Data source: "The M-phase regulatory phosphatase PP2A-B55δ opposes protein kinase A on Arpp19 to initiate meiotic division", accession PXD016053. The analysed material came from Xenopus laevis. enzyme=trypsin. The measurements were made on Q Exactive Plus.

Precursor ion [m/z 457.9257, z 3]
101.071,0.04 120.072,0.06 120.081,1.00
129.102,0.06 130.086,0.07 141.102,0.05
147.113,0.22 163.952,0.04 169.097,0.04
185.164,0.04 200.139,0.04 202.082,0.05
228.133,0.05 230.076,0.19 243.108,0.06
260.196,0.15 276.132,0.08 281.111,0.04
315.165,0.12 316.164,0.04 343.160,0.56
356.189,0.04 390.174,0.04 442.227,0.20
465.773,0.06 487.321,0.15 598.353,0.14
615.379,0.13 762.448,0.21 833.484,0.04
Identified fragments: 147.113 is y1 | 260.196 is y2 | 487.321 is y4 | 615.379 is y5 | 762.448 is y6 | 833.484 is y7 | 465.773 is y8(2+) | 230.076 is b2 | 343.160 is b3 | 442.227 is b4 | 129.102 is y1-H2O | 130.086 is y1-NH3 | 598.353 is y5-NH3 | 202.082 is a2 | 315.165 is a3 | 141.102 is int(PA-CO) | 169.097 is int(PA) | 200.139 is int(NL-CO) | 228.133 is int(NL) | 243.108 is int(QN) | 276.132 is int(FQ) | 316.164 is int(PAF) | 356.189 is int(QNL) | 390.174 is int(FQN) | 101.071 is imm(Q) | 120.081 is imm(F)
Best match: NDLVPAFQNLLK (99%)
Mods: none | Calculated monoisotopic mass: 1370.7558 Da | Intensity explained: 96% | Bond coverage: 9 of 11 | Neutral mass: 1370.755 Da | Order taken from the database: N1-D2, N9-L10